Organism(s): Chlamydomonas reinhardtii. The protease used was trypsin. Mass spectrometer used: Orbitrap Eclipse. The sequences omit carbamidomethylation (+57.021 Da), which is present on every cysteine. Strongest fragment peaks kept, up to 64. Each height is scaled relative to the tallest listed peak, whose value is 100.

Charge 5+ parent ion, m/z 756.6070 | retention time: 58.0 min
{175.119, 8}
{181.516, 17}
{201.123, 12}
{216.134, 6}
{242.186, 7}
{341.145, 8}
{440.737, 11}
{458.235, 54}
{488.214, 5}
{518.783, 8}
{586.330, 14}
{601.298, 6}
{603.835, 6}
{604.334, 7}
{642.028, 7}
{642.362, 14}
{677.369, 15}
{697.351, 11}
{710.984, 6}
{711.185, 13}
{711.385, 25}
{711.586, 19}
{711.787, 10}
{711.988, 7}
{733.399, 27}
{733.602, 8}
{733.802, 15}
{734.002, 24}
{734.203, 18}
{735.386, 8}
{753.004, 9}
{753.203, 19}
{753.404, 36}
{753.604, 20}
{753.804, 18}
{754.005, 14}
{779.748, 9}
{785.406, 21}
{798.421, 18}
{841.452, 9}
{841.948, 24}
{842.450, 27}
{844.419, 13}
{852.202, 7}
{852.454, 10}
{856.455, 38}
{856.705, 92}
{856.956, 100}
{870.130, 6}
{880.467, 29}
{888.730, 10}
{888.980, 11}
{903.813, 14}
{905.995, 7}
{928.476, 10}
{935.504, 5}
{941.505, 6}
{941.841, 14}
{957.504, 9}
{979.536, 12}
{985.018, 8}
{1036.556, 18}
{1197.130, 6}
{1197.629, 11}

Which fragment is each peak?
175.119 is y1, 201.123 is a2, 341.145 is int PEN, 440.737 is y7^2, 458.235 is y4, 488.214 is int PENF, 518.783 is y9^2, 586.330 is y5, 601.298 is int PENFL, 603.835 is y11^2, 604.334 is y16^3, 642.028 is y17^3, 642.362 is y17^3 isotope, 677.369 is y12^2, 697.351 is b6, 710.984 is y32^5, 711.185 is y32^5 isotope, 711.385 is y32^5 2nd isotope, 711.586 is y32^5 3rd isotope, 733.399 is y6, 733.602 is y33^5, 733.802 is y33^5 isotope, 734.002 is y33^5 2nd isotope, 734.203 is y33^5 3rd isotope, 753.004 is p-H2O^5, 753.203 is p-NH3^5, 753.404 is p-NH3^5 isotope, 753.604 is p-NH3^5 2nd isotope, 753.804 is p-NH3^5 3rd isotope, 785.406 is y14^2, 798.421 is y22^3, 841.948 is y15^2, 842.450 is y15^2 isotope, 844.419 is b7, 870.130 is y24^3, 880.467 is y7, 903.813 is y25^3, 905.995 is y16^2, 928.476 is b17^2, 941.505 is y26^3, 941.841 is y26^3 isotope, 957.504 is b8, 979.536 is y8, 985.018 is b18^2, 1036.556 is y9, 1197.130 is y22^2, 1197.629 is y22^2 isotope

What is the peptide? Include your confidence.
DLKPENFLLTSKGPEGELKLTDFGLGVFFKPGER, probability 0.99